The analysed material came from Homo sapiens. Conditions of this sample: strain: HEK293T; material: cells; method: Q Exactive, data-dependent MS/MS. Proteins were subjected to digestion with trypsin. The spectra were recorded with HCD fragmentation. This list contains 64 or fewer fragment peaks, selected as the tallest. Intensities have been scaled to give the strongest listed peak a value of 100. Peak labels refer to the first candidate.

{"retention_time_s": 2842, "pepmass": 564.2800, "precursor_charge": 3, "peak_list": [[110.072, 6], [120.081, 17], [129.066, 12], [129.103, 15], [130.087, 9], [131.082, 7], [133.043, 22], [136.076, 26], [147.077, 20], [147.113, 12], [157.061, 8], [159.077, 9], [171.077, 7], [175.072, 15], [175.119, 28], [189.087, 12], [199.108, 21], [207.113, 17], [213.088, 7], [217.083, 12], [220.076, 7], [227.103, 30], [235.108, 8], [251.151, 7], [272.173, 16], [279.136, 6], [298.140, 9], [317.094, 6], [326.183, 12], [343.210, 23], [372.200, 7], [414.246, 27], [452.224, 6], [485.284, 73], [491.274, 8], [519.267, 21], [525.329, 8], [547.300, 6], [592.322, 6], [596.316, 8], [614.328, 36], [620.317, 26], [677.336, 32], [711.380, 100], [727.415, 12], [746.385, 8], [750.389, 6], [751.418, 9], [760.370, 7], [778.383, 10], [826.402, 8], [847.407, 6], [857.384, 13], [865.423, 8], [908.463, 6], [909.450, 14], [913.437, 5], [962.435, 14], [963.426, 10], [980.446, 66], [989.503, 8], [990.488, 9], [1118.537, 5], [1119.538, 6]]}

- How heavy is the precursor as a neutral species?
  It comes to 1689.818 Da, via (m/z − 1.00728) × 3.

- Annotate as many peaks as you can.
  175.12 y1+ +R
343.21 y3+ +PA
414.25 y4+ +A
485.28 y5+ +A
614.33 y6+ +E
711.38 y7+ +P
826.40 y8+ +D
913.44 y9+ +S
372.20 b4+
519.27 b5+ +F
620.32 b6+ +T
677.34 b7+ +G
778.38 b8+ +T
865.42 b9+ +S
980.45 b10+ +D
326.18 y3-NH3+
596.32 y6-H2O+
760.37 b8-H2O+
847.41 b9-H2O+
962.44 b10-H2O+
963.43 b10-NH3+
491.27 a5+
592.32 a6+
750.39 a8+
129.07 AG internal
131.08 TG-CO internal
159.08 TG internal
171.08 TS-H2O internal
189.09 TS internal
199.11 PE-CO internal
207.11 SF-CO internal
213.09 DP internal
227.10 PE internal
235.11 SF internal
298.14 PEA internal
120.08 F immonium

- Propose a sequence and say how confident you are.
  RAGSFTGTSDPEAAPAR (confidence 0.99)

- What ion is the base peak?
  m/z 711.380 represents y7+, namely the last 7 residues (PEAAPAR), charge 1+.

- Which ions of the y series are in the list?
  y1, y3, y4, y5, y6, y7, y8 and y9.